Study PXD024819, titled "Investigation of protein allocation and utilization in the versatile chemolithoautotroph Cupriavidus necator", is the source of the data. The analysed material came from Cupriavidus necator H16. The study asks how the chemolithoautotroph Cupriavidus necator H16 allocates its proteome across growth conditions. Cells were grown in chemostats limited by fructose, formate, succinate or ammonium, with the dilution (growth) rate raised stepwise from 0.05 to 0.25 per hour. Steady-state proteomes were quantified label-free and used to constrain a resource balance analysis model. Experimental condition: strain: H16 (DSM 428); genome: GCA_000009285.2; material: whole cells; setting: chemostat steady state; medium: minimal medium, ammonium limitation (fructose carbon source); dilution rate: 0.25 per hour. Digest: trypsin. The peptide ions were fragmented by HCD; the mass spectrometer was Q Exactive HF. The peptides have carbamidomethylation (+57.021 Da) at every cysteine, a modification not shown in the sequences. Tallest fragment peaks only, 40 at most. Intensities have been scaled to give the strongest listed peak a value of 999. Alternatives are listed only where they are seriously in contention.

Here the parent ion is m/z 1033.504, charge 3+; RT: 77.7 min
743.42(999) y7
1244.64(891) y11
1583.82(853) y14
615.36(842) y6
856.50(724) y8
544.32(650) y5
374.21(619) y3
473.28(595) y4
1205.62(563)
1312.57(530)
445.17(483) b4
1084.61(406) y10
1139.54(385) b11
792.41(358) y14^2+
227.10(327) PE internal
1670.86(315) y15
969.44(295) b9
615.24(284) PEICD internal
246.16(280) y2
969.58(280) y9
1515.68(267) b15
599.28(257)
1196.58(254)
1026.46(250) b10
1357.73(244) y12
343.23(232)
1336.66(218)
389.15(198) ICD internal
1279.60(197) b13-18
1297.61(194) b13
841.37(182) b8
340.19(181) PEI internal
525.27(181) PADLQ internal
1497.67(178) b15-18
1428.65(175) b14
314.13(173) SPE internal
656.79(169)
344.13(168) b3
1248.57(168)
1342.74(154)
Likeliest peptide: DPMTPADLQGLGTMSPEICDLLQAAVQAR
Probability: 99%
Next best: none in contention
Molecular formula: C130H216N36O45S3
Share of listed intensity explained: 83%
Bonds covered: 20 of 28
Observed mass: 3097.490 Da
Order not shown by the fragments: D1-M3, P5-L8, G12-T13, P16-E17, A28-R29